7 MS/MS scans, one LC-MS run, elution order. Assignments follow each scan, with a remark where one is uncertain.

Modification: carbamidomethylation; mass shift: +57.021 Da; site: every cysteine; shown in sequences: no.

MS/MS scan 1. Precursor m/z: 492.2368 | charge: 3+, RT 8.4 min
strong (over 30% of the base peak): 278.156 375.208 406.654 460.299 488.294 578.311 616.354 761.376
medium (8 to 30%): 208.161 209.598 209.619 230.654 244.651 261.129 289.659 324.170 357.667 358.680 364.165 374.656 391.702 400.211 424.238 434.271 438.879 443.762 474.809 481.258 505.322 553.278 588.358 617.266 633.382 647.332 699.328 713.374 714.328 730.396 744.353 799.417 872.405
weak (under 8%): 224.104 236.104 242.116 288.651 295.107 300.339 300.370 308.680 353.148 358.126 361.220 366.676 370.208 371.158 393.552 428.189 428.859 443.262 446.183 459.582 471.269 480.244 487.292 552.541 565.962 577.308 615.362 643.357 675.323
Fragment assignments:
488.29: b4
375.21: b3
578.31: y6
278.16: b2
616.35: b5
761.38: y8-H3PO4
460.30: a4
208.16: y2
730.40: b6
481.26: y5
289.66: y6++
799.42: b7-H3PO4
324.17: y7-H3PO4++
424.24: y4
713.37: b6-NH3
261.13: b2-NH3
647.33: y7-H3PO4
588.36: a5
400.21: b7-H3PO4++
244.65: b4++
471.27: b4-NH3
371.16: int. PGSE
308.68: b5++
242.12: int. PGS
459.58: parent-H3PO4+++
224.10: int. PGS-H2O
Plausible peptides:
#1 R[Label:13C(6)]DPLQNS[Phospho]PGSEGK[Label:2H(4)] [99%]

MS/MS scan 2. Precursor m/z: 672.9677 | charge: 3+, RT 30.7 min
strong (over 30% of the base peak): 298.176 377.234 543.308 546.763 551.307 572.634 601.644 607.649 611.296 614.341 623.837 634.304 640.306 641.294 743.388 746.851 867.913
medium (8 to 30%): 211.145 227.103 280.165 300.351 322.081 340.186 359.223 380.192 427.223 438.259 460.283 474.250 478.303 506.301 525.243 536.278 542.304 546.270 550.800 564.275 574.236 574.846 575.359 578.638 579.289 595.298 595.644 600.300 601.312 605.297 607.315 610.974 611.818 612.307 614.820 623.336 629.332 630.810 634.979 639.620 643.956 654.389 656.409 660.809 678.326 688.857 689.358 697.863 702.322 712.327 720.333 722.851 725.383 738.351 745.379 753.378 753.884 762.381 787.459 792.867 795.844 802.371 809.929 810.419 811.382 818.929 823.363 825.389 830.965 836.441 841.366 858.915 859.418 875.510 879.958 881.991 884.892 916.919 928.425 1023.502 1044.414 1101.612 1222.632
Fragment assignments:
640.31: parent-H3PO4+++
377.23: y3
543.31: y5-H3PO4
551.31: y10-H3PO4++
867.91: y15-H3PO4++
614.34: y6-H3PO4
743.39: y7-H3PO4
298.18: b3
746.85: y13-H3PO4++
641.29: y5
720.33: b7-H3PO4
427.22: b4
280.17: b3-H2O
564.28: b5
600.30: y10++
811.38: y14-H3PO4++
823.36: y7-H2O
712.33: y6
643.96: y16+++
916.92: y15++
1044.41: b9
438.26: y8-H3PO4++
841.37: y7
1101.61: y10-H3PO4
546.27: b5-H2O
795.84: y13++
875.51: y8-H3PO4
884.89: b16-H3PO4++
678.33: y12-H3PO4++
359.22: y3-H2O
Plausible peptides:
#1 SPLEHSS[Phospho]PEK[Label:2H(4)]EAPS[Phospho]PEK[Label:2H(4)] [65%]
#2 SPLEHS[Phospho]SPEK[Label:2H(4)]EAPS[Phospho]PEK[Label:2H(4)] [35%]

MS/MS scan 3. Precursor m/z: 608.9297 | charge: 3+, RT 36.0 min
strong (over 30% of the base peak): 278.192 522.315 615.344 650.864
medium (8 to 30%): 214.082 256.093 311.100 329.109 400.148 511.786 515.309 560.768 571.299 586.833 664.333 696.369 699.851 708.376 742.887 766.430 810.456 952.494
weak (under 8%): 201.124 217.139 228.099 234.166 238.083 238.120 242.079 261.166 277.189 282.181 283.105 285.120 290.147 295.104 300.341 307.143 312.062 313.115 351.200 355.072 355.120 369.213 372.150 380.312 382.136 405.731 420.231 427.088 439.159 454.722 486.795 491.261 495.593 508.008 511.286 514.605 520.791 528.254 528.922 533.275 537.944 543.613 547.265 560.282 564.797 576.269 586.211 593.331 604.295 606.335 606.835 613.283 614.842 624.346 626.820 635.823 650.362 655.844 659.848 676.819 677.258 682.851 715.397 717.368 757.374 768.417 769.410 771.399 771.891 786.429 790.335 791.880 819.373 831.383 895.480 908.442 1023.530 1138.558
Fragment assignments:
615.34: y12-H3PO4++
278.19: y2
650.86: y13-H3PO4++
522.32: y10-H3PO4++
664.33: y12++
400.15: b5-H3PO4
708.38: y14-H3PO4++
586.83: y11-H3PO4++
329.11: b4-H3PO4
810.46: y8-H3PO4
699.85: y13++
571.30: y10++
515.31: y5-H3PO4
214.08: b3-H3PO4
420.23: int. GEAR[Label:13C(6)]
613.28: y5
908.44: y8
486.80: y9-H3PO4++
757.37: y14++
405.73: y8-H3PO4++
312.06: b3
307.14: y5++
635.82: y11++
576.27: parent-H3PO4+++
586.21: b7-H3PO4
791.88: y15-H3PO4++
626.82: y11-H2O++
261.17: y2-NH3
454.72: y8++
819.37: b9-H3PO4
234.17: int. AR[Label:13C(6)]
427.09: b4
Plausible peptides:
#1 SGS[Phospho]DAGEAR[Label:13C(6)]PPTPAS[Phospho]PR[Label:13C(6)] [65%]
#2 S[Phospho]GSDAGEAR[Label:13C(6)]PPTPAS[Phospho]PR[Label:13C(6)] [30%]

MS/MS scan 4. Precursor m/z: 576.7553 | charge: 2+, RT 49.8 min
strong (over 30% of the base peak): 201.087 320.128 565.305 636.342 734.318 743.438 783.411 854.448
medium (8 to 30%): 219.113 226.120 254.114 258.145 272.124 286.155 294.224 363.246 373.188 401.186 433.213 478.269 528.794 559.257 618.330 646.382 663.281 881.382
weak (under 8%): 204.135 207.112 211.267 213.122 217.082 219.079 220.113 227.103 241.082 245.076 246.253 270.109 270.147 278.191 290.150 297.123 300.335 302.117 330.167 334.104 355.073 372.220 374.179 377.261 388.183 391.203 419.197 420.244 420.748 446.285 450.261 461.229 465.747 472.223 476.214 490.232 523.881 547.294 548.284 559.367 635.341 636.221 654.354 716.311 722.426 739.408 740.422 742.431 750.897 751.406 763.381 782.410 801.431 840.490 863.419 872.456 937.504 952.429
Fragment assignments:
636.34: y6-H3PO4
565.31: y5-H3PO4
783.41: y7-H3PO4
854.45: y8-H3PO4
734.32: y6
201.09: b2
272.12: b3
663.28: y5
294.22: y2
478.27: y4-H3PO4
219.11: int. AF
881.38: y7
559.26: b6-H2O
363.25: y3-H3PO4
254.11: b3-H2O
401.19: b4-H2O
952.43: y8
490.23: b5
716.31: y6-H2O
290.15: int. AAF
472.22: b5-H2O
419.20: b4
Plausible peptides:
#1 EAAFASDS[Phospho]LR[Label:13C(6)] [99%]

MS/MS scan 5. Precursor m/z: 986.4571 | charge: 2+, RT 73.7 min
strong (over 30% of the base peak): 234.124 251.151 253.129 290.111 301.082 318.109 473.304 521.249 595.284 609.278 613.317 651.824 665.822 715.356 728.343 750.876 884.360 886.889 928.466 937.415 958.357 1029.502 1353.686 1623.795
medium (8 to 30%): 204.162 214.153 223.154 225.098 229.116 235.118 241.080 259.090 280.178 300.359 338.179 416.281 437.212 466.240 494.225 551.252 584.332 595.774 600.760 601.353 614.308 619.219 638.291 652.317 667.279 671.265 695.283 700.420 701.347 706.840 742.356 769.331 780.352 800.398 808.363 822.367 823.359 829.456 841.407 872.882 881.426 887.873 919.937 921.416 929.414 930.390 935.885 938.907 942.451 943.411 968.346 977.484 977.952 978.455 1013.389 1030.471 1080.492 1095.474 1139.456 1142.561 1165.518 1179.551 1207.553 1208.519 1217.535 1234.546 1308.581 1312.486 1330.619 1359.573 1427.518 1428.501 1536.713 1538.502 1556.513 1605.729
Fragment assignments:
251.15: b2
1353.69: y12
613.32: y5
1029.50: y9
1623.80: y15-H3PO4
521.25: b5-H3PO4
728.34: y6
978.46: parent-NH3++ isotope
338.18: b3
223.15: a2
1013.39: b9-NH3
466.24: y4
280.18: y2
943.41: b8
619.22: b5
977.95: parent-NH3++
921.42: y16-NH3++
1359.57: b12
Plausible peptides:
#1 LHSS[Phospho]NPNLSTLDFGEEK[Label:2H(4)] [80%]
#2 LHS[Phospho]SNPNLSTLDFGEEK[Label:2H(4)] [15%]

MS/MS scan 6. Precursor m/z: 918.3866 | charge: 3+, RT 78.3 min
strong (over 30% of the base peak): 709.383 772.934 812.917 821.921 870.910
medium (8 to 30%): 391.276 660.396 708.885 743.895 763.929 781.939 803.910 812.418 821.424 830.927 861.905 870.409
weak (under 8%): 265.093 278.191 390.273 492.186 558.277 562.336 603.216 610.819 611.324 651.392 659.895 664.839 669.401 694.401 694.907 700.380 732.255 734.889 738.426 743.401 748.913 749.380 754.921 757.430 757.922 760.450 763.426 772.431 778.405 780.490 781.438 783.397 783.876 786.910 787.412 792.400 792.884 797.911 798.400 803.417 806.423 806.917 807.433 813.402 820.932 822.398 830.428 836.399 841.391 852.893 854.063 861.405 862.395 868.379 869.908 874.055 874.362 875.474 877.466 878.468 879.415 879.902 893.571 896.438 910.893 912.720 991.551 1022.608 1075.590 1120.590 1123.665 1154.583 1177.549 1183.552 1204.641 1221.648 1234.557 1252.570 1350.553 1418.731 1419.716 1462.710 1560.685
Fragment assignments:
875.47: y7
1204.64: y10
1075.59: y9
1418.73: y12
760.45: y6
Plausible peptides:
#1 GQES[Phospho]SS[Phospho]DQEQVDVESIDFSK[Label:2H(4)]ENK[Label:2H(4)] [20%]
#2 GQES[Phospho]S[Phospho]SDQEQVDVESIDFSK[Label:2H(4)]ENK[Label:2H(4)] [20%]
#3 GQESS[Phospho]S[Phospho]DQEQVDVESIDFSK[Label:2H(4)]ENK[Label:2H(4)] [15%]

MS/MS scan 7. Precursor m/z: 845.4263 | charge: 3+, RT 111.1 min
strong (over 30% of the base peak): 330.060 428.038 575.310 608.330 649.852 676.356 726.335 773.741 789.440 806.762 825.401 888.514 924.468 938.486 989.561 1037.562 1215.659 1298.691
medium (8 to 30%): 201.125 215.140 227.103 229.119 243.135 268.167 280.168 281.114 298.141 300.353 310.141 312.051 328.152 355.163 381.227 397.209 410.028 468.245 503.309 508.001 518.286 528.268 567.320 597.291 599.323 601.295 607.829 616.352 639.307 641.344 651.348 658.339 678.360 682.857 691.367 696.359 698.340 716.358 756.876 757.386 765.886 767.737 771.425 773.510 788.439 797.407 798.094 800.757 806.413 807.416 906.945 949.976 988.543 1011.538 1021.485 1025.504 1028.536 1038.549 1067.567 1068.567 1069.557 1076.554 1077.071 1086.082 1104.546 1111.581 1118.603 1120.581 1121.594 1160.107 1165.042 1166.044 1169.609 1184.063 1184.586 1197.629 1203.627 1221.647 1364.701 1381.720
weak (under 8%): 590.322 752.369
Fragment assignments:
825.40: b8
924.47: b9
989.56: y9
1215.66: y11
789.44: y7
608.33: y11++
676.36: y6
1037.56: b10
888.51: y8
649.85: y12-H3PO4++
1298.69: y12-H3PO4
575.31: y5
227.10: int. PE
310.14: int. PET-H2O
298.14: int. PAE
1118.60: y10
597.29: int. PAEGLE
599.32: y11-H2O++
381.23: y3
215.14: int. LT
468.25: int. PAEGL
201.13: int. TV
696.36: b7
328.15: int. PET
797.41: a8
268.17: b3
518.29: y4
567.32: b6
397.21: b4
1121.59: b11-H2O isotope
355.16: int. PAEG
243.14: int. LE
1120.58: b11-H2O
229.12: int. EV
1221.65: b12-H3PO4
1028.54: b20-H3PO4++
771.43: y7-H2O
658.34: y6-H2O
Plausible peptides:
#1 VPAEGLEEVLTT[Phospho]PETVLTGHTEK[Label:2H(4)] [99%]

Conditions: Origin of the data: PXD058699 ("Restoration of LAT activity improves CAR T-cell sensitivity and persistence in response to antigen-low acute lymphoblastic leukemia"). Organism(s): Homo sapiens. Sample conditions: strain: Jurkat (CD22BBz CAR clone) co-incubated with NALM6; material: cells; time: 15 min co-incubation; extract: phosphopeptides (TiO2 and Fe-NTA enrichment); fraction: high pH fraction 6. The proteins were cleaved with trypsin. The fragmentation method was HCD, and the measurements were made on Q Exactive HF-X.